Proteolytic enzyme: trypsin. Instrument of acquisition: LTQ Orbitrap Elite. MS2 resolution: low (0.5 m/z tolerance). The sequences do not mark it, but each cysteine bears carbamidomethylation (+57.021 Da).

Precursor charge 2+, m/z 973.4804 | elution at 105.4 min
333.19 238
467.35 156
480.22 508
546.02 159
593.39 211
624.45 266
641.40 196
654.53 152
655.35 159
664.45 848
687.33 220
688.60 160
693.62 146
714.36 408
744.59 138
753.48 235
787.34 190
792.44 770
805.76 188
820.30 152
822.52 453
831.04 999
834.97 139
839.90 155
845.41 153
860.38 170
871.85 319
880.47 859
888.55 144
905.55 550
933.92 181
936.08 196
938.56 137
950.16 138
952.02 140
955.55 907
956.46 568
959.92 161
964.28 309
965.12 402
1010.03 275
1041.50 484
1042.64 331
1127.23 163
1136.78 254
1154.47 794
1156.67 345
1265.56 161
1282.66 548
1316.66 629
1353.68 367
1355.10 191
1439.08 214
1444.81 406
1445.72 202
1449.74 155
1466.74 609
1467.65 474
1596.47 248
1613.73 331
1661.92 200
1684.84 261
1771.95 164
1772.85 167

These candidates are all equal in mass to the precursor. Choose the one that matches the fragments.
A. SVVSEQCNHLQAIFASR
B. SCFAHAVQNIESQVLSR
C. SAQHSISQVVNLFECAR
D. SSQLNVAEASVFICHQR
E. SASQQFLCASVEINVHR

Choice A, SVVSEQCNHLQAIFASR. b and y ions with a match: 21 for A, 2 for B, 3 for C, 4 for D and 3 for E.

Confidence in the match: 0.99
Peak identities: y3 at 333.19 | y4 at 480.22 | y5 at 593.39 | y6 at 664.45 | y7 at 792.44 | y8 at 905.55 | y9 at 1042.64 | y10 at 1156.67 | y11 at 1316.66 | y12 at 1444.81 | y13^2+ at 787.34 | y14^2+ at 831.04 | y15^2+ at 880.47 | b9 at 1041.50 | b10 at 1154.47 | b11 at 1282.66 | b12 at 1353.68 | b13 at 1466.74 | b14 at 1613.73 | b15 at 1684.84 | b16 at 1771.95 | y8-17 at 888.55 | b11-17 at 1265.56 | b13-17 at 1449.74 | p-18^2+ at 964.28 | y12 isotope at 1445.72 | b13 isotope at 1467.65 | b16 isotope at 1772.85